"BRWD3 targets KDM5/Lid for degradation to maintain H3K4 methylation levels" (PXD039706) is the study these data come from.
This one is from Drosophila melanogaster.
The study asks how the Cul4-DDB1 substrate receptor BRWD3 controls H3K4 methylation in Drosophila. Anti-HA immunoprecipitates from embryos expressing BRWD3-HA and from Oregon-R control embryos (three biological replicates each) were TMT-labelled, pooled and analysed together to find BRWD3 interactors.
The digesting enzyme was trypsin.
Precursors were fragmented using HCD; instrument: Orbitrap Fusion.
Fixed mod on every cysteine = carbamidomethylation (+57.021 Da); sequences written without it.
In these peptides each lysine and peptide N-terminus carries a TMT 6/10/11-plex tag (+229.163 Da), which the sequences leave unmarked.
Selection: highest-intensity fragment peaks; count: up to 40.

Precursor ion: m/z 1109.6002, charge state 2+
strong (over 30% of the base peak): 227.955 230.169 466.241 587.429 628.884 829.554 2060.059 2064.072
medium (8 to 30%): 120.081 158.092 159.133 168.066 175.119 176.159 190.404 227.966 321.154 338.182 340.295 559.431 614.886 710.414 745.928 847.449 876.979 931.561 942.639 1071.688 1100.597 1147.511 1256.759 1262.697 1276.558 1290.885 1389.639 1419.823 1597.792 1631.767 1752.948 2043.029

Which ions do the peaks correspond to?
y1 = 175.119; y2 = 338.182; y3 = 466.241; y9 = 1147.511; y10 = 1276.558; y11 = 1389.639; y13 = 1631.767; b1 = 587.429; b3 = 829.554; b4 = 942.639; b5 = 1071.688; b7 = 1256.759; b7^2 = 628.884; b8 = 1419.823; b8^2 = 710.414; b9^2 = 745.928; b11 = 1752.948; b11^2 = 876.979; y1-NH3 = 158.092; y2-NH3 = 321.154; a1 = 559.431; precursor-H2O^2 = 1100.597; immonium F = 120.081; cleaved tag = 230.169

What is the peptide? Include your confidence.
KLEIEANYAFDQYR
Posterior probability: 0.99